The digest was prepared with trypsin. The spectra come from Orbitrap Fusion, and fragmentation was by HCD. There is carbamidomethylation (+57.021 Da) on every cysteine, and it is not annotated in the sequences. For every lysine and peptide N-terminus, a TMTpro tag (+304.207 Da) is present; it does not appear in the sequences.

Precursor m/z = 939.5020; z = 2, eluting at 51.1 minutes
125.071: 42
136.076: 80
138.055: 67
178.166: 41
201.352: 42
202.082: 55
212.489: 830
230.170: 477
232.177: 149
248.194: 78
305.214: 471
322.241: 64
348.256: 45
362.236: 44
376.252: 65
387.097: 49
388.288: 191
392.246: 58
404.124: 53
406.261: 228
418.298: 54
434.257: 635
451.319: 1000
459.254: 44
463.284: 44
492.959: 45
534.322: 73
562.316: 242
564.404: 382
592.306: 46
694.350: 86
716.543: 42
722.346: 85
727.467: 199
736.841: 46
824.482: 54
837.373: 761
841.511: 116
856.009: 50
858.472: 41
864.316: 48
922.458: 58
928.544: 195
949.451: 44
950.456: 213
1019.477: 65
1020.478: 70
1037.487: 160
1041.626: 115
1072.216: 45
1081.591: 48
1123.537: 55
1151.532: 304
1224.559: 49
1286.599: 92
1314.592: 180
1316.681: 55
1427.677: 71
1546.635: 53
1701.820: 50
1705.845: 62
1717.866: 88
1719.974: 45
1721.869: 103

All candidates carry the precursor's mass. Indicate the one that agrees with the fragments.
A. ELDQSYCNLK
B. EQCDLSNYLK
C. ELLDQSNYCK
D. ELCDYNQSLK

B, i.e. EQCDLSNYLK. Matches among the b and y ions: 5 for A, 16 for B, 3 for C and 5 for D.

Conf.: 0.99
Identified fragments: {"imm Y": 136.08, "SN internal": 202.08, "intact tag": 305.21, "QCD internal": 404.12, "a1": 406.26, "b1": 434.26, "y1": 451.32, "a2": 534.32, "b2": 562.32, "y2": 564.40, "a3": 694.35, "b3": 722.35, "y3": 727.47, "y4-NH3": 824.48, "b4": 837.37, "y4": 841.51, "a5": 922.46, "y5": 928.54, "b5": 950.46, "b6-H2O": 1019.48, "b6-H2O+i": 1020.48, "b6": 1037.49, "y6": 1041.63, "a7": 1123.54, "b7": 1151.53, "a8": 1286.60, "b8": 1314.59, "y8": 1316.68, "b9": 1427.68}